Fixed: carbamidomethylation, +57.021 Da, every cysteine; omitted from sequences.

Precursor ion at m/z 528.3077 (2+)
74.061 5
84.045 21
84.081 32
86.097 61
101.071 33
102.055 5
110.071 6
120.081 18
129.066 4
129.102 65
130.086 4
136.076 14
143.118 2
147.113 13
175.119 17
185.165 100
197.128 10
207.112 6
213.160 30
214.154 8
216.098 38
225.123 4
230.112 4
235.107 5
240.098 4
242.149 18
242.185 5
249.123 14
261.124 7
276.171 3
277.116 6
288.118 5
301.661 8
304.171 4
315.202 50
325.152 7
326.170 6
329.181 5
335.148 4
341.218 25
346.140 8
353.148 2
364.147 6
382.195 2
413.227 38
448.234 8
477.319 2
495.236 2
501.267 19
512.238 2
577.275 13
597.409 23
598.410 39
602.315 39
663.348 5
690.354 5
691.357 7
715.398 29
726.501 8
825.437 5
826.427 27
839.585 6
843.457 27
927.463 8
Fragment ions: 147.11 y1 +K | 315.20 y3 +PA | 501.27 y5 +GE | 602.32 y6 +T | 301.66 y6 2+ | 715.40 y7 +I | 843.46 y8 +Q | 213.16 b2 +VI | 341.22 b3 +Q | 129.10 y1-H2O | 130.09 y1-NH3 | 826.43 y8-NH3 | 413.23 y8-H2O 2+ | 185.17 a2 | 214.15 int. IQ-CO | 242.15 int. IQ | 288.12 int. TGE | 74.06 immonium T | 84.05 immonium E-H2O | 84.08 immonium K-NH3 | 86.10 immonium L/I | 101.07 immonium Q | 102.06 immonium E
Proposed sequence: VIQITGEPAK [0.99]
Modified residues: none; Elemental formula: C47H82N12O15; Calculated monoisotopic mass: 1054.6023 Da; Mass error: -1.3 ppm; Explained intensity: 66%; Backbone bonds with an ion: 6 of 9; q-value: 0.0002; Protein: K Homology domain-containing protein (PSYICH_LOCUS11688, A0A9P0GCQ7); Protein positions: 153-162; Species: Psylliodes chrysocephalus; Precursor neutral mass: 1054.601 Da; Order taken from the database: V1-I2, G6-E7, P8-A9

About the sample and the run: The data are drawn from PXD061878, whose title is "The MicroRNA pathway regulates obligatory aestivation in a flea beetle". In terms of species, the sample is from Psylliodes chrysocephalus. Recorded for this sample: material: whole body, adult females (pool of 4). Proteolysis: trypsin. Run on Q Exactive, fragmented with HCD.